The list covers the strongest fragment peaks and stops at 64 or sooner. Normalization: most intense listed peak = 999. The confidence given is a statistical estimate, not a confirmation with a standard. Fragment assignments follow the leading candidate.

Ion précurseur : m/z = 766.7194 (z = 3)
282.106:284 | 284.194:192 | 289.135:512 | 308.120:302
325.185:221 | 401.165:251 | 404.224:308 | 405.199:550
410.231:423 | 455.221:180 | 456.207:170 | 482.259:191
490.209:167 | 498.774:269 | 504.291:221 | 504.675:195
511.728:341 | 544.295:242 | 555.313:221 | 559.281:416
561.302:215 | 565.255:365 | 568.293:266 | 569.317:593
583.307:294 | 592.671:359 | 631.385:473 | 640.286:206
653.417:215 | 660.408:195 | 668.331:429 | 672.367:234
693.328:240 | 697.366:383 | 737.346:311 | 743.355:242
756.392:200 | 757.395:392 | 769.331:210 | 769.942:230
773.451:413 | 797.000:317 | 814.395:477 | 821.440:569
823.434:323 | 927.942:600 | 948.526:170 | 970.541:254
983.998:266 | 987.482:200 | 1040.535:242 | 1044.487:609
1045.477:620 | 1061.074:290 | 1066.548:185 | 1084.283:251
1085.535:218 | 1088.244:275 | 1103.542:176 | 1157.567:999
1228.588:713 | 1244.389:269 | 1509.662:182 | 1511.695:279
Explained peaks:
  284.194 internal VAL
  405.199 y3
  559.281 b5
  672.367 b6
  693.328 y5
  756.392 y13++
  983.998 y17++
  1040.535 y18++
  1044.487 y8
  1157.567 y9
  1228.588 y10
Plausible peptides:
#1 MSILNLDPSVALGFFC(+57.02)KEEK, probability 99%
PTMs: carbamidomethylation on C16
Formula: C103H164N24O31S2
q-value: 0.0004

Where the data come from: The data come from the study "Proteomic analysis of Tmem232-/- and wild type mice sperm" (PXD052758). The origin of the sample is Mus musculus. Sample conditions: material: sperm from caudal epididymis; time: 8 weeks old; multiplexed genotypes: Tmem232 knockout and wild type. Digestion protease: trypsin. MS/MS acquired on timsTOF Pro. Fragment peaks have been charge-reduced to 1+ wherever their charge could be determined.